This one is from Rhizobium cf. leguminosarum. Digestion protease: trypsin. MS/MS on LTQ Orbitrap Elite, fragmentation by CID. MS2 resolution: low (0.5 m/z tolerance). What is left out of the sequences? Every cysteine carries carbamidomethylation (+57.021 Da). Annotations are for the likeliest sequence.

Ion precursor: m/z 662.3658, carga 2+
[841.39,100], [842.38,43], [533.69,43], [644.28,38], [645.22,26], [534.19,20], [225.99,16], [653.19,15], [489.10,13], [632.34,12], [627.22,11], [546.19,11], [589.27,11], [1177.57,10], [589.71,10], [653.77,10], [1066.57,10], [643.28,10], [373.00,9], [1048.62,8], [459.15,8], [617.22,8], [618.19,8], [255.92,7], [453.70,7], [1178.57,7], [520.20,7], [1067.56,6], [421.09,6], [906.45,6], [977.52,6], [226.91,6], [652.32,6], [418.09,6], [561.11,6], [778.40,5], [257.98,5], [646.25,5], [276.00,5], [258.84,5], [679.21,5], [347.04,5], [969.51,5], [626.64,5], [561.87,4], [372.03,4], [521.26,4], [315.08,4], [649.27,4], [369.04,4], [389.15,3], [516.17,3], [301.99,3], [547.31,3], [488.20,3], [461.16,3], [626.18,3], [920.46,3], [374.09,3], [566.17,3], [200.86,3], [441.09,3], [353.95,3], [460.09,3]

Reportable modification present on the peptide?
No, none.

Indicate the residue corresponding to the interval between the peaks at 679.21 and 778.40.
The gap is 99.19, which matches valine (V), residue mass 99.07.

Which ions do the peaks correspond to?
276.00 (y2 +EK); 347.04 (y3 +A); 418.09 (y4 +A); 489.10 (y5 +A); 546.19 (y6 +G); 373.00 (y8^2 +VV); 841.39 (y9 +P); 969.51 (y10 +K); 1066.57 (y11 +P); 533.69 (y11^2); 257.98 (b3 +AGE); 679.21 (b7); 778.40 (b8 +V); 906.45 (b10 +GA); 977.52 (b11 +A); 1177.57 (b13 +AE); 589.27 (b13^2 or y12-H2O^2); 627.22 (y7-H2O or y13^2); 1048.62 (b12 or y11-H2O); 653.19 (parent-H2O^2); 547.31 (y6 iso1); 842.38 (y9 iso1); 1067.56 (y11 iso1)

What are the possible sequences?
AGEPKPVVGAAAEK
Chance of being right: 0.99